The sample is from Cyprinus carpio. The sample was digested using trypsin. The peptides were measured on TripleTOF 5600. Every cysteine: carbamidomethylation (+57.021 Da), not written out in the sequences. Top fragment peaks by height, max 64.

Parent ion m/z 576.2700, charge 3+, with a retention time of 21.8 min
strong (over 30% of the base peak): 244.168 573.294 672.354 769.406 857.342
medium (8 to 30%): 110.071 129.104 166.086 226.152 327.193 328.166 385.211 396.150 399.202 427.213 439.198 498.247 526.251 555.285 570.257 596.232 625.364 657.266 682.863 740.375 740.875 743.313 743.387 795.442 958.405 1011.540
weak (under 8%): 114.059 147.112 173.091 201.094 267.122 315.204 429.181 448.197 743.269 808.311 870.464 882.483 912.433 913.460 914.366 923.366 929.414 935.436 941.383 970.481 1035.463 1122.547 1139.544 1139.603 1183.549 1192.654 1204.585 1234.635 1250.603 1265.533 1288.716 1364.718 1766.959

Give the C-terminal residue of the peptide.
K (lysine).

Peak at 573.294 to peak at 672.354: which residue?
Observed 99.060, residue mass 99.068, matched to valine (V).

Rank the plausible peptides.
AEEHEFNTPVEEAPK [high, 99%]

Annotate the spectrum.
147.112 (y1), 244.168 (y2), 315.204 (y3), 573.294 (y5), 672.354 (y6), 769.406 (y7), 385.211 (y7 2+), 870.464 (y8), 596.232 (b5), 743.313 (b6), 857.342 (b7), 429.181 (b7 2+), 958.405 (b8), 129.104 (y1-H2O), 427.213 (y4-NH3), 555.285 (y5-H2O), 328.166 (y6-NH3 2+), 941.383 (b8-NH3), 1265.533 (b11-H2O), 173.091 (a2), 570.257 (precursor-H2O 3+), 526.251 (int PVEEA), 110.071 (imm. H)

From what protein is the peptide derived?
Rho GDP dissociation inhibitor (GDI) gamma (LOC109079782, A0A8C1K4B0), residues 173 to 187.